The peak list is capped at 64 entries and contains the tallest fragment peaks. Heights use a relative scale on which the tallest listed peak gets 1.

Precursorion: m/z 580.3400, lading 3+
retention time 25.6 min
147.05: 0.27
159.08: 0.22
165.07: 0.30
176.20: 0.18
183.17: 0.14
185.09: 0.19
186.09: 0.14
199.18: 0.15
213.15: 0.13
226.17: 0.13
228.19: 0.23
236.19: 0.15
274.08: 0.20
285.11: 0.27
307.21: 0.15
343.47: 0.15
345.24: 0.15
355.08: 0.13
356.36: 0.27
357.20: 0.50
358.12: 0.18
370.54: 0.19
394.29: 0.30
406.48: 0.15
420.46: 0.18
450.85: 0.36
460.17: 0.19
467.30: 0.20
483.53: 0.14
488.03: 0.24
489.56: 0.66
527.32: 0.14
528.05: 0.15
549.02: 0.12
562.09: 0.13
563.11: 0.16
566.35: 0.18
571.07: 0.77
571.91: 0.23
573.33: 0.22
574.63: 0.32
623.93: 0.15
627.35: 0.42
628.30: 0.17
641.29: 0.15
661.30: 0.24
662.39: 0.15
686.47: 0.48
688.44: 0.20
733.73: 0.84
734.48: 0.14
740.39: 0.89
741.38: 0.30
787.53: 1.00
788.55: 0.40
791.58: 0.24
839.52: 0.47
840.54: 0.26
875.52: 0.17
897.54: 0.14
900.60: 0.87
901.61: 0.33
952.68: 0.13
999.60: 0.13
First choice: SADPKQIVLTSNKPLK
Probability: 99%
Modified residues: none | Formula: C77H135N21O24 | Monoisotopic mass: 1737.9989 Da | Protein: SLH domain-containing protein (Ccel_3398, B8I1Q1) | Observed mass: 1737.998 Da | Residues whose order the peaks leave open: S1-A2, P4-Q6, N12-K13, P14-L15
Explained peaks: 147.05 (y1) | 159.08 (b2) | 274.08 (b3) | 357.20 (y3) | 358.12 (y3 iso1) | 394.29 (y7 2+) | 420.46 (b8 2+) | 450.85 (y8 2+) | 489.56 (y13 3+) | 527.32 (b10 2+) | 571.07 (b11 2+) | 574.63 (p-H2O 3+) | 627.35 (b6) | 628.30 (b6 iso1) | 686.47 (y6) | 733.73 (y13 2+) | 740.39 (b7) | 741.38 (b7 iso1) | 787.53 (y7) | 788.55 (y7 iso1) | 839.52 (b8) | 840.54 (b8 iso1) | 900.60 (y8) | 901.61 (y8 iso1) | 952.68 (b9) | 999.60 (y9)

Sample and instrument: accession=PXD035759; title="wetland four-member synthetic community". Sample conditions: organism: Ruminiclostridium cellulolyticum + Desulfovibrio vulgaris + Methanospirillum hungatei + Methanosaeta concilii; strain: H10 + Hildenborough + JF-1 + GP6; material: cells (quad-culture cell pellet); medium: modified VM medium with 10 g/L cellulose. enzyme=trypsin. The measurements used LTQ Orbitrap Elite as the mass spectrometer and HCD for fragmentation. Fragment masses are of low resolution, good to about 0.5 m/z.